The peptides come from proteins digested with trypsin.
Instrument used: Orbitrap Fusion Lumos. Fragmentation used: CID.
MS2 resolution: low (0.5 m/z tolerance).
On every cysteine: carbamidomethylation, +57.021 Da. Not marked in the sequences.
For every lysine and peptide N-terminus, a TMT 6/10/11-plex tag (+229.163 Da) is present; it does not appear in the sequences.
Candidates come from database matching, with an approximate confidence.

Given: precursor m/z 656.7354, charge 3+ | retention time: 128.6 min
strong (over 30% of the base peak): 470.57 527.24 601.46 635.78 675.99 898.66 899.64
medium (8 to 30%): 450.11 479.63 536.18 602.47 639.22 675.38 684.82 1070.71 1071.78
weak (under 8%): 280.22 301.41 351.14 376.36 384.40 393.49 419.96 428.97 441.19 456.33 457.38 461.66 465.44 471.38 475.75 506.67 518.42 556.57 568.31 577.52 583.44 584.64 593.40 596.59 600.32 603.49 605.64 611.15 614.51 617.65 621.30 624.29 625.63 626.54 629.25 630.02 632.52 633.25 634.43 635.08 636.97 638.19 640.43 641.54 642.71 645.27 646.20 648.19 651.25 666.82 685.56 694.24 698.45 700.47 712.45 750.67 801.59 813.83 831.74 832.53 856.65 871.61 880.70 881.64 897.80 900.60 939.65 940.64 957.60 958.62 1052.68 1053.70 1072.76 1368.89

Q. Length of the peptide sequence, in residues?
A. Residue count: 15.

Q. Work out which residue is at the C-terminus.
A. K, that is, lysine.

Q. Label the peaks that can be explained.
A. 376.36 y(1) +K; 601.46 y(3) +PQ; 898.66 y(6) +PTV; 450.11 y(6)^2; 506.67 y(7)^2 +L; 635.78 y(10)^2 +SAT; 479.63 b(8)^2; 1070.71 b(9) +L; 536.18 b(9)^2; 635.08 b(11)^2 +PT; 684.82 b(12)^2 +V; 881.64 y(6)-NH3; 419.96 b(7)-H2O^2; 939.65 b(8)-H2O; 940.64 b(8)-NH3; 470.57 b(8)-H2O^2; 1052.68 b(9)-H2O; 1053.70 b(9)-NH3; 527.24 b(9)-H2O^2; 675.38 b(12)-H2O^2; 602.47 y(3) 13C

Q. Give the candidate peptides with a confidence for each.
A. VVQAASATLPTVPQK
Match probability: 0.99

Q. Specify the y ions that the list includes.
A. y1, y3, y6, y7 and y10.

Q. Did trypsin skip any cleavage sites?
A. Zero.

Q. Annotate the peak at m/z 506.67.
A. The ion y(7)^2 accounts for m/z 506.67: the last 7 residues (LPTVPQK), charge 2+.